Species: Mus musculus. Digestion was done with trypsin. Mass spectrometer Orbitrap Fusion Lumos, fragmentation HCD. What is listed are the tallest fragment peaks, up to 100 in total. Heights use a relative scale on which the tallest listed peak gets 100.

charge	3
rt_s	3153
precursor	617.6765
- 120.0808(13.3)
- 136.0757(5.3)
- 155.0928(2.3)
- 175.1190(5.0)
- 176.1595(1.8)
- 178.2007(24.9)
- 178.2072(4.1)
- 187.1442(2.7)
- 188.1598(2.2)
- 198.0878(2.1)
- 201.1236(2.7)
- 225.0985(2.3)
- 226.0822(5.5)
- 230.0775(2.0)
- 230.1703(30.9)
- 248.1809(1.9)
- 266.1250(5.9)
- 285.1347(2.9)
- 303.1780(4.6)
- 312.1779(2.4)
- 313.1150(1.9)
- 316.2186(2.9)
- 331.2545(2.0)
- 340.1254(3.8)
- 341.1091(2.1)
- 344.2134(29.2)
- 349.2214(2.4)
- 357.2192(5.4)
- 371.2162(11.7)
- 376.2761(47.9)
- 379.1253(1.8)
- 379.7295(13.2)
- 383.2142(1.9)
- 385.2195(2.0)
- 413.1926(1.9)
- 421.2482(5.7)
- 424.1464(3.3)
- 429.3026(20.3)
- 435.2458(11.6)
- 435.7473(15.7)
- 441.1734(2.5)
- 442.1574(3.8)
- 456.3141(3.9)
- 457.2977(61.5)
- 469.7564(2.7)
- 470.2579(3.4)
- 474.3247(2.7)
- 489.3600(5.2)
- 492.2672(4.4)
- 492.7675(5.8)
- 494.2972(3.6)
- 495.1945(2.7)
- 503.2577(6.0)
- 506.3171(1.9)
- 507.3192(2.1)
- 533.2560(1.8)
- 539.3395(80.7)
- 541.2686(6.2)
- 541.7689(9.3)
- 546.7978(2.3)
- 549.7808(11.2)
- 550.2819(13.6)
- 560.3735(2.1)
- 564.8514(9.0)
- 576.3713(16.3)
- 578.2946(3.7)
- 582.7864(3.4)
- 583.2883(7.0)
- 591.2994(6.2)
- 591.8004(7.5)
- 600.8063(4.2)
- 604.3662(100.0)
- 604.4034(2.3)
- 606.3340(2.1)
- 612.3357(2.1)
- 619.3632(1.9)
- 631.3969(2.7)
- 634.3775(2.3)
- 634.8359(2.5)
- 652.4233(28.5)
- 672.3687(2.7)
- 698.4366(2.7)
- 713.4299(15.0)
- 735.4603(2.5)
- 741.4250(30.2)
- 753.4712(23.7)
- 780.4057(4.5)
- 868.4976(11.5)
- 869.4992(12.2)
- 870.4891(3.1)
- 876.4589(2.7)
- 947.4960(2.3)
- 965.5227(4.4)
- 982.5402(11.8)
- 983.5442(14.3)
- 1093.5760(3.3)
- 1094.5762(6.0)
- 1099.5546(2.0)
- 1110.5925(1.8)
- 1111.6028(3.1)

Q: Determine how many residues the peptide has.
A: It has 11 residues.

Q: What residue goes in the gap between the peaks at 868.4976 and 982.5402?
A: The observed gap, 114.0426, agrees with the residue mass of asparagine (N), 114.0429.

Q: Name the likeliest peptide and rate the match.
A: [TMT6plex]-NIFHQNDTIYK[TMT6plex], 0.99

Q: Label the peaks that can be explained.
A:
120.0808  immonium F
136.0757  immonium Y
230.0775  int. ND
230.1703  cleaved tag
266.1250  int. HQ
285.1347  int. FH
316.2186  a1
344.2134  b1
371.2162  b4(2+)
376.2761  y1
413.1926  int. FHQ
429.3026  a2
435.2458  b5(2+)
457.2977  b2
492.2672  b6(2+)
495.1945  int. HQND
539.3395  y2
541.2686  b7-NH3(2+)
546.7978  y7-H2O(2+)
549.7808  b7(2+)
550.2819  b7(2+) M+1
576.3713  a3
591.2994  b8-H2O(2+)
591.8004  b8-H2O(2+) M+1
604.3662  b3
652.4233  y3
713.4299  a4
735.4603  y4-H2O
741.4250  b4
753.4712  y4
868.4976  y5
869.4992  y5 M+1
965.5227  b6-H2O
982.5402  y6
983.5442  y6 M+1
1093.5760  y7-NH3
1110.5925  y7

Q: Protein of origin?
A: Cytochrome P450 4A10 (Cyp4a10, O88833), residues 233 to 243.